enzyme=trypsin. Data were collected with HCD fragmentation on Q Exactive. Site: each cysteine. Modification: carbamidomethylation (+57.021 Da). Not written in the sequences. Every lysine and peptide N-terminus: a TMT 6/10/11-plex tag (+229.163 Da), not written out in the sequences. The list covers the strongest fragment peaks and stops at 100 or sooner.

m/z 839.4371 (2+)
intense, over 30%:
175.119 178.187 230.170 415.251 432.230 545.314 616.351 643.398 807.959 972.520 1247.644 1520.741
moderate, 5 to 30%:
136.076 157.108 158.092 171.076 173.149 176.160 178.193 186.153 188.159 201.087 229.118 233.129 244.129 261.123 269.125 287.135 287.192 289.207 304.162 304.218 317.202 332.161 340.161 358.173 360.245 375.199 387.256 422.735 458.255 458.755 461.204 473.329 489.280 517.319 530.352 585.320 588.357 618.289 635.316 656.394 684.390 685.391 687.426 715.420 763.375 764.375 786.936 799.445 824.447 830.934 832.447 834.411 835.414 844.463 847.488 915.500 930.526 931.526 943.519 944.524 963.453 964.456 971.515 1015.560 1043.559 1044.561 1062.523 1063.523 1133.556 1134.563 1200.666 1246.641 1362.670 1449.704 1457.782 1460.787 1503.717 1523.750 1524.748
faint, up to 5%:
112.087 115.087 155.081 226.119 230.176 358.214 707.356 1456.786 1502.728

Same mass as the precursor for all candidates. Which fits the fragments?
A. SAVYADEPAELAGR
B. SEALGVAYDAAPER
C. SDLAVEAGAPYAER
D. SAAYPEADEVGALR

SDLAVEAGAPYAER, listed as C. Matched b and y ions by option: 6 for A, 3 for B, 19 for C and 2 for D.

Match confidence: 0.99
Ions assigned: 175.119 = y1 | 304.162 = y2 | 375.199 = y3 | 635.316 = y5 | 763.375 = y7 | 834.411 = y8 | 963.453 = y9 | 1062.523 = y10 | 1133.556 = y11 | 1246.641 = y12 | 317.202 = b1 | 432.230 = b2 | 545.314 = b3 | 616.351 = b4 | 715.420 = b5 | 844.463 = b6 | 915.500 = b7 | 972.520 = b8 | 1043.559 = b9 | 157.108 = y1-H2O | 158.092 = y1-NH3 | 287.135 = y2-NH3 | 358.173 = y3-NH3 | 618.289 = y5-NH3 | 289.207 = a1 | 517.319 = a3 | 588.357 = a4 | 687.426 = a5 | 944.524 = a8 | 1015.560 = a9 | 226.119 = int. GAP | 332.161 = int. APY | 461.204 = int. PYAE | 112.087 = R-NH3 immonium | 136.076 = Y immonium | 230.170 = intact tag | 964.456 = y9 13C | 1044.561 = b9 13C